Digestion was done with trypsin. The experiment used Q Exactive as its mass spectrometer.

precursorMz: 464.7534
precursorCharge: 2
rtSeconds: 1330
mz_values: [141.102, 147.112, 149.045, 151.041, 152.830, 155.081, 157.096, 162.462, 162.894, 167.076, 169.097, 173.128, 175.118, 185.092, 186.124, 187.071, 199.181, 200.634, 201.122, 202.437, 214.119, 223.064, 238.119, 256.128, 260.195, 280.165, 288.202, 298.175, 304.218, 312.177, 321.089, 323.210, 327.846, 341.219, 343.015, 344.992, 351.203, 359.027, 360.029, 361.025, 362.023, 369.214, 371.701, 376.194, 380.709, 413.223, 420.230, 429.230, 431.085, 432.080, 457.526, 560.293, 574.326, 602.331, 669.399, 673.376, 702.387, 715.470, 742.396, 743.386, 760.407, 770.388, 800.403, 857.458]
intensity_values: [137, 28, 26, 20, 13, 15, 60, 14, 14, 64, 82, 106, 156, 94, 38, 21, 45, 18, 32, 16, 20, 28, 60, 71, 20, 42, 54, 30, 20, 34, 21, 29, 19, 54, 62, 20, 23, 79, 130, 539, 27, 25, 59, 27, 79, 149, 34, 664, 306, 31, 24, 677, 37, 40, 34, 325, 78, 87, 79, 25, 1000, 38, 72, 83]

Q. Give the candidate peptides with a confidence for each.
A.
- APSIFTHR - almost certain

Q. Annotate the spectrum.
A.
760.407 → y6
560.293 → y4
429.230 → y7^2
673.376 → y5
175.118 → y1
413.223 → y3
141.102 → a2
173.128 → int(SI-CO)
185.092 → int(PS)
857.458 → y7
169.097 → b2
380.709 → y6^2
742.396 → y6-H2O
256.128 → b3
238.119 → b3-H2O
157.096 → int(PS-CO)
371.701 → y6-H2O^2
341.219 → a4
280.165 → int(PSI-H2O)
312.177 → y2
420.230 → y7-H2O^2
201.122 → int(SI)
298.175 → int(PSI)
369.214 → b4
743.386 → y6-NH3
351.203 → b4-H2O